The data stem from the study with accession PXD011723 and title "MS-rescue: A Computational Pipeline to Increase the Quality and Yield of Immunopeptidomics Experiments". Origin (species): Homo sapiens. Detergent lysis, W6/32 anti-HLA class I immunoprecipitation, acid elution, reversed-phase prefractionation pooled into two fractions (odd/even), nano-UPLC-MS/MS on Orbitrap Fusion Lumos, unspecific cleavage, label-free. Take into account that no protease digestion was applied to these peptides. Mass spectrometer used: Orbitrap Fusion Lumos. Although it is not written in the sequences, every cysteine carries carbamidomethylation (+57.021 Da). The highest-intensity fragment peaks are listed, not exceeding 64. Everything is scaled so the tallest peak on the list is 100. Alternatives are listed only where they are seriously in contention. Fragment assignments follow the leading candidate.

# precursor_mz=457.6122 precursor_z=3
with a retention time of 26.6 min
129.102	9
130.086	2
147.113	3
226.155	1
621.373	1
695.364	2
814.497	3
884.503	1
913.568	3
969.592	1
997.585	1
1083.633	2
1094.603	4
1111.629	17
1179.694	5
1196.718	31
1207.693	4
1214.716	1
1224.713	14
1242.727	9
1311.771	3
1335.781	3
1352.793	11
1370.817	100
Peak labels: p at 1370.817; a10 at 1196.718; b9 at 1111.629; b10 at 1224.713; y1-H2O at 129.102; b9-NH3 at 1094.603; b10-NH3 at 1207.693; y1 at 147.113; a9 at 1083.633; y1-NH3 at 130.086; b8 at 997.585; b7 at 884.503; y10 at 1214.716; a8 at 969.592
Ranked matches:
* RISNREKLNLK	99%
PTMs: none; Calculated monoisotopic mass: 1369.8154 Da; Backbone bonds with an ion: 5 of 10; Protein match: Abnormal spindle-like microcephaly-associated protein (ASPM, Q8IZT6); Residues: 627-637; Organism: Homo sapiens; Neutral mass: 1369.815 Da